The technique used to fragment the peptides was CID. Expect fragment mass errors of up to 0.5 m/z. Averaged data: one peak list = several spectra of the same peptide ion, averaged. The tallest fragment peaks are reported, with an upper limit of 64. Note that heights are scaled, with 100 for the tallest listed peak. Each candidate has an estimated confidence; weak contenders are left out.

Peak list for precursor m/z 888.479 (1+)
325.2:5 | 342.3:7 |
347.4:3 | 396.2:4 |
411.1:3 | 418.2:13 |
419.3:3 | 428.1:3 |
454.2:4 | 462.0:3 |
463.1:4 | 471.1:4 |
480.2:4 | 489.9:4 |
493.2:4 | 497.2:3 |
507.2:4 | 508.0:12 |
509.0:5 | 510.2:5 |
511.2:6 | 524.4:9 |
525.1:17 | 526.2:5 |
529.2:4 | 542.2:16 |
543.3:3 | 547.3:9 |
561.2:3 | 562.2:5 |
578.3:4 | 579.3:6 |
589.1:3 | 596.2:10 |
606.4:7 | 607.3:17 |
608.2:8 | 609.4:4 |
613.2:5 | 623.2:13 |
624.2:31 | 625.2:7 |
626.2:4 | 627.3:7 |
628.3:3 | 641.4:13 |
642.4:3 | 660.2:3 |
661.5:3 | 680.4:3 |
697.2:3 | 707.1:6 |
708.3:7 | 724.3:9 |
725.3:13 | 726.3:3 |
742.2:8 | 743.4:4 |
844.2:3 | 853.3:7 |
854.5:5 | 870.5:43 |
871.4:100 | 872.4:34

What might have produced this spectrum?
NNIEAVTK
Confidence in the match: firm

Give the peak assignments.
418.2: y4 | 419.3: y4 M+1 | 524.4: b5-H2O | 542.2: b5 | 543.3: b5 M+1 | 547.3: y5 | 623.2: b6-H2O | 624.2: b6-NH3 | 625.2: b6-NH3 M+1 | 641.4: b6 | 642.4: b6 M+1 | 724.3: b7-H2O | 742.2: b7 | 870.5: p-H2O | 871.4: p-NH3

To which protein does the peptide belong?
Oxygen-insensitive NADPH nitroreductase (nfsA, P17117), residues 134 to 141.

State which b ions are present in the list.
b5, b6 and b7.

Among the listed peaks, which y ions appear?
y4 and y5.